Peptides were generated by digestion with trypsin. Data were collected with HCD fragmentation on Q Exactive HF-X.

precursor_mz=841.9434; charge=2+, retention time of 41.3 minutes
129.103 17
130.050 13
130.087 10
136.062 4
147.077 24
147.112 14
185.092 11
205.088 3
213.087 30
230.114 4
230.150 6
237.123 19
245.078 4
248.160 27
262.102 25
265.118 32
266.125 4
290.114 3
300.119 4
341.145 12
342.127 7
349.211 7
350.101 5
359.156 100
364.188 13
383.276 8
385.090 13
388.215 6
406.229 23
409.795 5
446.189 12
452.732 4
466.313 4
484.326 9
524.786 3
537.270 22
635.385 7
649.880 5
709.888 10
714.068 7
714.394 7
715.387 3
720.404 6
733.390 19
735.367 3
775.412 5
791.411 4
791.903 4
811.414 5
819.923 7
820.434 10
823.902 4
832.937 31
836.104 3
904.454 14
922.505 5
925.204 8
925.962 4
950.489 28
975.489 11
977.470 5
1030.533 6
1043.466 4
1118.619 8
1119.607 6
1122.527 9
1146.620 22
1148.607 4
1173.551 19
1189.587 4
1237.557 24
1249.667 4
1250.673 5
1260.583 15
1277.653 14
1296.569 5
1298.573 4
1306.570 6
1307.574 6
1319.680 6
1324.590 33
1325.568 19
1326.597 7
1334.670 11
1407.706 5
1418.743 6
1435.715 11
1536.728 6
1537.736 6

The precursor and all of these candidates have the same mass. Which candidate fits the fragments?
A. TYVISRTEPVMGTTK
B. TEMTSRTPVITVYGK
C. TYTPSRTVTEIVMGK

Option A: TYVISRTEPVMGTTK. b and y ion matches: 18 for A, 2 for B and 6 for C.

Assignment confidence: confident, 99%
Explained peaks: y_1-H2O (129.103) | y_1-NH3 (130.087) | y_1 (147.112) | y_2-H2O (230.150) | a_2 (237.123) | y_2 (248.160) | b_2 (265.118) | internal MGT (290.114) | y_3 (349.211) | b_3 (364.188) | y_4-H2O (388.215) | y_4 (406.229) | y_5 (537.270) | y_13²⁺ (709.888) | y_7-H2O (715.387) | b_6 (720.404) | y_7 (733.390) | y_14²⁺ (791.411) | precursor-H2O²⁺ (832.937) | b_8 (950.489) | b_9-NH3 (1030.533) | a_10 (1118.619) | b_10 (1146.620) | y_11-NH3 (1189.587) | b_11 (1277.653) | y_12 (1319.680) | b_12 (1334.670) | y_13 (1418.743) | b_13 (1435.715)